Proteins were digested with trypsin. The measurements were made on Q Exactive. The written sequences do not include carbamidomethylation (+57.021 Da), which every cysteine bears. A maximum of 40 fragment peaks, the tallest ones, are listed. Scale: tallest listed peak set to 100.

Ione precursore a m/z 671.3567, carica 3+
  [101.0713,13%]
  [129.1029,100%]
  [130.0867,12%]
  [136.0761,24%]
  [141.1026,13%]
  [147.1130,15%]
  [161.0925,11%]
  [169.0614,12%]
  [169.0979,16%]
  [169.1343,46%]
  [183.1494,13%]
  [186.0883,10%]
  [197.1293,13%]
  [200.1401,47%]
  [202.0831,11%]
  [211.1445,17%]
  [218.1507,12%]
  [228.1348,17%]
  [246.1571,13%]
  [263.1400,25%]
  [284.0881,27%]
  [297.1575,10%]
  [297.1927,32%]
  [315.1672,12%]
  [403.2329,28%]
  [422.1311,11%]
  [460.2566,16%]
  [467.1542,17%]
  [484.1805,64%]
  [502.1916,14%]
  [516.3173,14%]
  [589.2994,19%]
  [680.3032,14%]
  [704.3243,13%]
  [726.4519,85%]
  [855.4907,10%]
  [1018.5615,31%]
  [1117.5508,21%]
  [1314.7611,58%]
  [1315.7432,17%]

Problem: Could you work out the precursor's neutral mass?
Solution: The m/z less the proton mass (1.00728), all multiplied by 3, is 2011.048 Da.

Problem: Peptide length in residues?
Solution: 19 residues.

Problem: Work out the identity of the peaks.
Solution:
147.1130  y1
218.1507  y2
403.2329  y4
516.3173  y5
726.4519  y7
855.4907  y8
1018.5615  y9
1314.7611  y12
186.0883  b2
502.1916  b5
129.1029  y1-H2O
130.0867  y1-NH3
200.1401  y2-H2O
169.0614  b2-NH3
284.0881  b3-NH3
484.1805  b5-H2O
680.3032  b7-H2O
101.0713  a1
141.1026  internal PA-CO
169.0979  internal PA
169.1343  internal PV-CO
183.1494  internal PL-CO
197.1293  internal PV
202.0831  internal SN
211.1445  internal PL
228.1348  internal IN
297.1927  internal PAK
460.2566  internal PAKY
589.2994  internal PAKYE
136.0761  imm. Y

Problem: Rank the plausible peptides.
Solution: QGDSNPVPAKYEPLINAAK
Estimated probability: 99%

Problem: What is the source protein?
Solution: Protein translocase subunit SecD (secD, A0AA87NUB8, Treponema medium), residues 67 to 85.

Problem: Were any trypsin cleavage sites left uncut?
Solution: missed=1; after K10.

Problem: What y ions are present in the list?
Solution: y1, y2, y4, y5, y7, y8, y9 and y12.

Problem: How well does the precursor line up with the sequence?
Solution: Theoretical m/z = 671.3531, thus error = +5.4 ppm.